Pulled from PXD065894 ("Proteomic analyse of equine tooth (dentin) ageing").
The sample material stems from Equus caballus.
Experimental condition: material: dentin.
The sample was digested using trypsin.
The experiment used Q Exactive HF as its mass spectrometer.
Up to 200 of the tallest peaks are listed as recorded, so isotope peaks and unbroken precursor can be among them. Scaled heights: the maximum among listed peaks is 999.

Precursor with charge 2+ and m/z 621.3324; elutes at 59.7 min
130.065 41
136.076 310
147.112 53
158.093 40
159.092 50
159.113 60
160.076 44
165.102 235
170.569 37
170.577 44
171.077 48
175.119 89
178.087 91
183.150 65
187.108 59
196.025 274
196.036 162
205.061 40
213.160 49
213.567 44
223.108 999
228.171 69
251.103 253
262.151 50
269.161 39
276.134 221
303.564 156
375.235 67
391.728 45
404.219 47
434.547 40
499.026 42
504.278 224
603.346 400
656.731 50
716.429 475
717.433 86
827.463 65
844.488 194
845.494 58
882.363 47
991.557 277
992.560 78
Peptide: SYFQLVEISR [confident]
Mods: none; Formula: C57H88N14O17; Explained intensity: 68%; Backbone bonds with an ion: 8 of 9; Protein match: Alpha-2-HS-glycoprotein (AHSG, A0A5F5Q0V8); Protein positions: 177-186; Neutral mass: 1240.650 Da; Specificity: one end was not made by the enzyme
Annotated peaks:
175.119,y1
262.151,y2
375.235,y3
504.278,y4
603.346,y5
716.429,y6
844.488,y7
991.557,y8
251.103,b2
158.093,y1-NH3
827.463,y7-NH3
223.108,a2
213.160,internal LV
276.134,internal FQ
136.076,Imm-Y
717.433,y6 isotope
845.494,y7 isotope
992.560,y8 isotope